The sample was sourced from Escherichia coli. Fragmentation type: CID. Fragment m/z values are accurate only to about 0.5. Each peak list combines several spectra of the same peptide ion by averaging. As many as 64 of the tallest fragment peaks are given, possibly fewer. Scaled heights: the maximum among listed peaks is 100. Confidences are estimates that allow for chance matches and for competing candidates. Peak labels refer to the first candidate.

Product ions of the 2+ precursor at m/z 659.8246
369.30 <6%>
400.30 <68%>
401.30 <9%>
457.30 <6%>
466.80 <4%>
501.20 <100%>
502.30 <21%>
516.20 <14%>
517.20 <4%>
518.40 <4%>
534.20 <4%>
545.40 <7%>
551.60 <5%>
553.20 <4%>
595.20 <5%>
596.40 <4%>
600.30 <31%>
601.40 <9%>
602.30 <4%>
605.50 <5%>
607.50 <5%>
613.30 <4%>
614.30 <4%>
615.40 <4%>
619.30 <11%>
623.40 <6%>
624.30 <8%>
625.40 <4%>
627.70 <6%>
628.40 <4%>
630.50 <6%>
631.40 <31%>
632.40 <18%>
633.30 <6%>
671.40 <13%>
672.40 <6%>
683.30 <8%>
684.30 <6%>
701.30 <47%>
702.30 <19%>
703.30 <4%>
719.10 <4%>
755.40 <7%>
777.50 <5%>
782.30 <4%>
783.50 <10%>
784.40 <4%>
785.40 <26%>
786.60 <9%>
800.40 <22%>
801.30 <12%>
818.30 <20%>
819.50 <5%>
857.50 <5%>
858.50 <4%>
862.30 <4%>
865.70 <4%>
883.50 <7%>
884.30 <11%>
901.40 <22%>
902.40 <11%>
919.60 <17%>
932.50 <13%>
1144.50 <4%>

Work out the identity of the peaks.
400.30 = y3, 501.20 = y4, 600.30 = y5, 671.40 = y6, 785.40 = y7, 932.50 = y8, 534.20 = b5, 818.30 = b8, 919.60 = b9, 1144.50 = b11, 369.30 = b4-H2O, 516.20 = b5-H2O, 701.30 = b7-H2O, 800.40 = b8-H2O, 901.40 = b9-H2O, 401.30 = y3 isotope, 502.30 = y4 isotope, 517.20 = b5-H2O isotope, 601.40 = y5 isotope, 672.40 = y6 isotope, 786.60 = y7 isotope

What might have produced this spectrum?
ESGLM(+15.99)NAVTPQR
Confidence: 0.99
Lower-ranked matches: none in contention